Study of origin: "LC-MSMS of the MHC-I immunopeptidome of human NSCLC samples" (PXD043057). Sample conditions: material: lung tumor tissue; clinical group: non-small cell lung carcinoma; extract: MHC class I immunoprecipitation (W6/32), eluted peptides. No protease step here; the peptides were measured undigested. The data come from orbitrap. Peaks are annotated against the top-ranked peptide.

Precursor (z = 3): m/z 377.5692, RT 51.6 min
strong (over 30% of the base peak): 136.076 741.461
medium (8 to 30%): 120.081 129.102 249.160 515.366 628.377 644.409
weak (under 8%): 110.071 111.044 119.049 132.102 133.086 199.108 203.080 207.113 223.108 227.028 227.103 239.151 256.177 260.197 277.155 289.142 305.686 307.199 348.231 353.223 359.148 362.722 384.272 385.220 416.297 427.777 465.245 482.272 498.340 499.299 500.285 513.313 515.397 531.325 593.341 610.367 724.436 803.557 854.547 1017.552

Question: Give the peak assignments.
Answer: 132.102: y_1 | 260.197: y_2 | 416.297: y_3 | 515.366: y_4 | 644.409: y_5 | 741.461: y_6 | 854.547: y_7 | 427.777: y_7++ | 277.155: b_2 | 498.340: y_4-NH3 | 724.436: y_6-NH3 | 362.722: y_6-NH3++ | 249.160: a_2 | 199.108: int. PE-CO | 227.103: int. PE | 256.177: int. VR | 384.272: int. VRK | 385.220: int. EVR | 482.272: int. PEVR | 513.313: int. EVRK | 610.367: int. PEVRK | 136.076: Imm-Y

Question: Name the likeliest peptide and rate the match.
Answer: IYLPEVRKI (prob. 99%)

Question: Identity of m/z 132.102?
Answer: The peak at m/z 132.102 belongs to y_1, i.e. the last residue (I), charge 1+.

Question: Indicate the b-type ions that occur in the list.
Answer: b2.

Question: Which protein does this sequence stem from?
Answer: Tubby-related protein 4 (TULP4, Q9NRJ4), residues 640 to 648.

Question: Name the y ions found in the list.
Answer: y1, y2, y3, y4, y5, y6 and y7.